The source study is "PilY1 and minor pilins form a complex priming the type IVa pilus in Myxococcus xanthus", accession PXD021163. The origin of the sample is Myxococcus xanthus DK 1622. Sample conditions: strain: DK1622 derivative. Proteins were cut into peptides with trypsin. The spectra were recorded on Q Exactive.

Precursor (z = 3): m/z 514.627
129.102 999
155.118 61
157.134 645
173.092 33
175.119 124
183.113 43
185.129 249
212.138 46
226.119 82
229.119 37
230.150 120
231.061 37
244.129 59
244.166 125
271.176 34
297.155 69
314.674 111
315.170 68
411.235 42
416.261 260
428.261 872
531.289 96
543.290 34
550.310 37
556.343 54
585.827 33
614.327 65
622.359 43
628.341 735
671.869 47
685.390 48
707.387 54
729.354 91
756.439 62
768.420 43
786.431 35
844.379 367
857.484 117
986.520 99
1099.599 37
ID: KAATALETKPDGLAR (prob. 99%)
PTMs: none; Elemental formula: C66H116N20O22; Calculated mass: 1540.8573 Da; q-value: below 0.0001; Protein match: Uncharacterized protein (MXAN_4180, Q1D4R8); Neutral mass: 1540.859 Da
Explained peaks:
ion	m/z
y1	175.119
b2-NH3	183.113
int AAT-H2O	226.119
int AAT	244.129
b3	271.176
y6^2	314.674
y4	416.261
y5	531.289
y10^2	550.310
b6	556.343
y11^2	585.827
y6	628.341
y13^2	671.869
b7	685.390
y14^2	707.387
y7	756.439
b8-H2O	768.420
b8	786.431
y8	857.484
y9	986.520
y10	1099.599